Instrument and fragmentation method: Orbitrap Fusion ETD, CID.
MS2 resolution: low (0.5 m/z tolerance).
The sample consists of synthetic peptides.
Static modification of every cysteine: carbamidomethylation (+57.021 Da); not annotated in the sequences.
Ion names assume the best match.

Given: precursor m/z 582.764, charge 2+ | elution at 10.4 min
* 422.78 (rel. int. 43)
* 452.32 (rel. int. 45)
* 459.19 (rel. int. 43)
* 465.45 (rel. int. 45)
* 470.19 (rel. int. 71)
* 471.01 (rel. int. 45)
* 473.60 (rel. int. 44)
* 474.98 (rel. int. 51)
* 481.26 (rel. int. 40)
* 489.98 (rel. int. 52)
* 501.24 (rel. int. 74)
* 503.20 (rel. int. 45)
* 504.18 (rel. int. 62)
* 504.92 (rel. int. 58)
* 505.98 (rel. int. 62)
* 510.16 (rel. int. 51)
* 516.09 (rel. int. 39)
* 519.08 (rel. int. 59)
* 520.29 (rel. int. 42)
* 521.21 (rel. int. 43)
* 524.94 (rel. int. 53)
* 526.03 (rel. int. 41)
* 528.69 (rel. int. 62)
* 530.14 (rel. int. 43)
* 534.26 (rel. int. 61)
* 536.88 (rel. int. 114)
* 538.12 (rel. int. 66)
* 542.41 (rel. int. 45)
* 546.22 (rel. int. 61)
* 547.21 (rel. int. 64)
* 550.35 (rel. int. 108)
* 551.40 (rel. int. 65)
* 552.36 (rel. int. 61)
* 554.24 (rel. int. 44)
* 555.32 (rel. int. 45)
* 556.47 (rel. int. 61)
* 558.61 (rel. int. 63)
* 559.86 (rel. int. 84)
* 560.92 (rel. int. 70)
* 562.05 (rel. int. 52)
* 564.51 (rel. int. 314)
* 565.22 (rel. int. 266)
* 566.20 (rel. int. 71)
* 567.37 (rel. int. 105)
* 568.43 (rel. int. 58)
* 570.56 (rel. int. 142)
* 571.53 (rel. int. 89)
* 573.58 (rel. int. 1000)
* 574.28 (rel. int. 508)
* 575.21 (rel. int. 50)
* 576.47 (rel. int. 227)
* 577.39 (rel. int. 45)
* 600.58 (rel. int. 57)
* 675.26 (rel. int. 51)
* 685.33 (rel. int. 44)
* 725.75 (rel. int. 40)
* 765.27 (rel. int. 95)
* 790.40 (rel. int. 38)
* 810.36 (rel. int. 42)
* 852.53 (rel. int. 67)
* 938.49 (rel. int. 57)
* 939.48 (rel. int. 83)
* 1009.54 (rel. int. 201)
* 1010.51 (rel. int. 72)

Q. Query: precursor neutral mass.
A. Neutral mass: 1163.513 Da; formula: (m/z − 1.00728) × 2.

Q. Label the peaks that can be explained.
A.
573.58  precursor-H2O++
765.27  y6+
852.53  y7+
938.49  b9+
939.48  y8+
1009.54  b10+

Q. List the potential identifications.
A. GPASSHCQLAH
Estimated confidence: very strong

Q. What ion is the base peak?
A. The ion precursor-H2O++ accounts for m/z 573.58: the whole peptide after loss of water.